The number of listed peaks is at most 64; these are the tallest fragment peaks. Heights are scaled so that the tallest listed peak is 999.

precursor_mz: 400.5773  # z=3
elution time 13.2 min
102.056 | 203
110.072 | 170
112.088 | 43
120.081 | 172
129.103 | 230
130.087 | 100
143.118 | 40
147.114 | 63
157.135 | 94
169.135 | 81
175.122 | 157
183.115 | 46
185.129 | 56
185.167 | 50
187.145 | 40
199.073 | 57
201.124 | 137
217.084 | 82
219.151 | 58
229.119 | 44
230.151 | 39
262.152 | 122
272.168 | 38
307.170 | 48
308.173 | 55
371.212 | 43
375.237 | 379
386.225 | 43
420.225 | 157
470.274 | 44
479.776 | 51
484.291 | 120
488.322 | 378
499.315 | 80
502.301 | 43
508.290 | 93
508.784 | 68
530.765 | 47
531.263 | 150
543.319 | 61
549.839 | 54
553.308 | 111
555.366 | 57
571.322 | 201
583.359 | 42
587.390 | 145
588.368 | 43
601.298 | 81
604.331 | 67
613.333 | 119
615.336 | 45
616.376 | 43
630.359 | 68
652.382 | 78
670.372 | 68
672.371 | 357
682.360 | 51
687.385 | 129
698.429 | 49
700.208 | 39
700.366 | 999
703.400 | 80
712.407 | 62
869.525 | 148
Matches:
* TTKGPQVLLSR | secure, 99%
Calculated monoisotopic mass: 1198.7034 Da | Precursor error: +5.6 ppm | Intensity explained: 25% | Bond coverage: 8 of 10 | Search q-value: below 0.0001 | From protein: Transcription termination/antitermination protein NusA (nusA, A0A8S0X0F1) | Residues: 188-198 | Protein's organism: Acididesulfobacillus acetoxydans | Precursor neutral mass: 1198.710 Da | Order taken from the database: G4-Q6
Identified fragments: 112.088 = Imm-R-NH3 | 175.122 = y1 | 262.152 = y2 | 307.170 = b6++ | 375.237 = y3 | 488.322 = y4 | 499.315 = y9++ | 549.839 = y10++ | 587.390 = y5 | 613.333 = b6 | 698.429 = y6-NH3 | 712.407 = b7 | 869.525 = y8

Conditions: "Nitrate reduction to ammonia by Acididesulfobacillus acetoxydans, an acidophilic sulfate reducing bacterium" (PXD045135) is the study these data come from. The sample analysed here came from Acididesulfobacillus acetoxydans. Recorded for this sample: strain: DSM 29876; material: cells; medium: anoxic basal medium with glycerol and yeast extract; time: mid-exponential phase; treatment: nitrate as electron acceptor (20 mM nitrate). Peptides were generated by digestion with trypsin. Spectra were recorded on Orbitrap Exploris 480 using HCD fragmentation.